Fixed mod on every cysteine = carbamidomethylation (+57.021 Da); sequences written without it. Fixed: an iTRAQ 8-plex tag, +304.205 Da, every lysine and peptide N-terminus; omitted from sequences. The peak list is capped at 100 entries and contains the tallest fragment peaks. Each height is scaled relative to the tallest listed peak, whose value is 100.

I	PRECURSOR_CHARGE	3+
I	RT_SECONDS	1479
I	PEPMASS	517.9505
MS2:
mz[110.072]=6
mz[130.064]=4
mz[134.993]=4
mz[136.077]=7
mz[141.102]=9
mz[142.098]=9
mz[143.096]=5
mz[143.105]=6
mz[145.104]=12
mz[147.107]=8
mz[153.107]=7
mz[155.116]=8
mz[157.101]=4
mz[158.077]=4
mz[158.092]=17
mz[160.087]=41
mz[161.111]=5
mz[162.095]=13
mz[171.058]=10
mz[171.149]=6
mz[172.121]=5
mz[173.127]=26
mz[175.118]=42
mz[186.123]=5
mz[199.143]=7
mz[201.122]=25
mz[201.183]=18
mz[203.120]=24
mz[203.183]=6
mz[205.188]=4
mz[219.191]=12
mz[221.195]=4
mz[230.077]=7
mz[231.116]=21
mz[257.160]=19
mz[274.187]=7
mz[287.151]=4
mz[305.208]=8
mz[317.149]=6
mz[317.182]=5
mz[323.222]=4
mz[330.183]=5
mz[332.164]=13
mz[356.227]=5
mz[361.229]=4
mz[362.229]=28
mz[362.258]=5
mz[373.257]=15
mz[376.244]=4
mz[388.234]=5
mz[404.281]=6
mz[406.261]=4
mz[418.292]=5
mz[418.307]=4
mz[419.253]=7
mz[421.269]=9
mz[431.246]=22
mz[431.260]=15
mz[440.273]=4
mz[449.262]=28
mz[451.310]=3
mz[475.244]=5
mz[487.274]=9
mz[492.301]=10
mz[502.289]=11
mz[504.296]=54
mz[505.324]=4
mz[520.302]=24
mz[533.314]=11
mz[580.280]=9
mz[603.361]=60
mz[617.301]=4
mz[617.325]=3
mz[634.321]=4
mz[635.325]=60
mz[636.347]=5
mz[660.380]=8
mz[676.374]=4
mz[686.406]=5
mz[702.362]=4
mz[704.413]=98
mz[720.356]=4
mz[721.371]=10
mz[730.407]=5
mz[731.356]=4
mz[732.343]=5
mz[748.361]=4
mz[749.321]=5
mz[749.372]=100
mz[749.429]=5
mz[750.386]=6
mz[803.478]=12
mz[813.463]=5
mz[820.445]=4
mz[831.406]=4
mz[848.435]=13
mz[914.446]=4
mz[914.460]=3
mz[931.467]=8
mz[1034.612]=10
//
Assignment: GSADNVTVMVVR (0.99)
Modified residues: only the fixed ones | Formula: C58[13C]7H114N19[15N]O21S | Calculated monoisotopic mass: 1550.8393 Da | Error: -6.2 ppm | Share of listed intensity explained: 66% | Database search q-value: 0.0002 | From protein: Integrin-linked kinase-associated serine/threonine phosphatase 2C (Ilkap, Q8R0F6) | Protein positions: 378-389 | Species: Mus musculus | Stretches of unproven order: none
Interpreted peaks:
175.118,y1+
274.187,y2+
373.257,y3+
504.296,y4+
603.361,y5+
704.413,y6+
803.478,y7+
362.229,b1+
449.262,b2+
520.302,b3+
635.325,b4+
749.372,b5+
848.435,b6+
158.092,y1-NH3+
257.160,y2-NH3+
356.227,y3-NH3+
487.274,y4-NH3+
686.406,y6-H2O+
431.260,b2-H2O+
502.289,b3-H2O+
617.325,b4-H2O+
731.356,b5-H2O+
732.343,b5-NH3+
831.406,b6-NH3+
931.467,b7-H2O+
421.269,a2+
492.301,a3+
721.371,a5+
820.445,a6+
171.149,internal VV-CO
173.127,internal VT-CO
199.143,internal VV
201.122,internal VT
203.120,internal VM-CO
230.077,internal DN
231.116,internal VM
330.183,internal VMV
332.164,internal TVM

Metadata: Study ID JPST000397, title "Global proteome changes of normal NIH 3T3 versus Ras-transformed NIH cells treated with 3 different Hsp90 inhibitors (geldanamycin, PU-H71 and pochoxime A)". Sample from Mus musculus. Experimental condition: material: cultured fibroblast cells; time: 24 h treatment; medium: DMEM with 10% fetal bovine serum; mixed in run: normal NIH-3T3 and Ras-transformed NIH-3T3 cells treated with vehicle (DMSO), geldanamycin, PU-H71 or pochoxime A. Protease for the digest: trypsin. These spectra were measured on TripleTOF 5600.